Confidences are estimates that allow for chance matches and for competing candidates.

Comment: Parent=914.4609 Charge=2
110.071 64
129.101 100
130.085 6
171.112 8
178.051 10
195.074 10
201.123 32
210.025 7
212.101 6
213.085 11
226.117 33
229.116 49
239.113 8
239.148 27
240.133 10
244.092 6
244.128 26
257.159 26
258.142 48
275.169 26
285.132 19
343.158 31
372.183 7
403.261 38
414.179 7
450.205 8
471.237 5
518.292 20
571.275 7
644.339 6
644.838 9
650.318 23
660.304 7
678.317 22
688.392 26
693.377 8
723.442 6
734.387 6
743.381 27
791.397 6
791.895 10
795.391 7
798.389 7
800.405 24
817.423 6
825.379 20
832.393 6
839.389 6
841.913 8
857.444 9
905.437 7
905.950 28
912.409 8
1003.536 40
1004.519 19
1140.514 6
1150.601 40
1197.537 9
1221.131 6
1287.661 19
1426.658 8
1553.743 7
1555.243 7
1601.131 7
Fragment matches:
y2 275.169
y3 403.261
y4 518.292
y6 688.392
y7 817.423
y9 1003.536
y10 1150.601
y11 1287.661
y11(2+) 644.339
y13(2+) 743.381
y14(2+) 800.405
b2 229.116
b3 343.158
b6 678.317
b7 825.379
b8 912.409
b10 1140.514
b11 1197.537
b14 1553.743
y1-H2O 129.101
y1-NH3 130.085
y2-H2O 257.159
y2-NH3 258.142
y13-H2O(2+) 734.387
y14-H2O(2+) 791.397
y14-NH3(2+) 791.895
b6-H2O 660.304
b15-H2O(2+) 832.393
a2 201.123
a6 650.318
precursor-H2O(2+) 905.437
precursor-NH3(2+) 905.950
GI internal 171.112
NP internal 212.101
TH internal 239.113
EN internal 244.092
DK internal 244.128
HF internal 285.132
DKQ internal 372.183
NPTH internal 450.205
Imm-H 110.071
y11(2+) 13C 644.838
Putative IDs:
- VENPTHFSVEGIDKQK | 0.99
Chemical formula: C80H126N22O27; Theoretical neutral mass: 1826.9163 Da; Precursor error: -4.9 ppm; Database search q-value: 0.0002; Protein's organism: Streptomyces coelicolor; Order taken from the database: V1-E2, P4-T5, Q15-K16

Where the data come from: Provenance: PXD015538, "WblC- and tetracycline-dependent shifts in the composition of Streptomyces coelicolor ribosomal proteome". Material from Streptomyces coelicolor A3(2) was analysed. Conditions of this sample: strain: A3(2); material: 70S ribosome fraction; genotype: wild type; treatment: untreated. Peptides were generated by digestion with trypsin. Fragmentation was carried out by HCD, with Q Exactive as the instrument.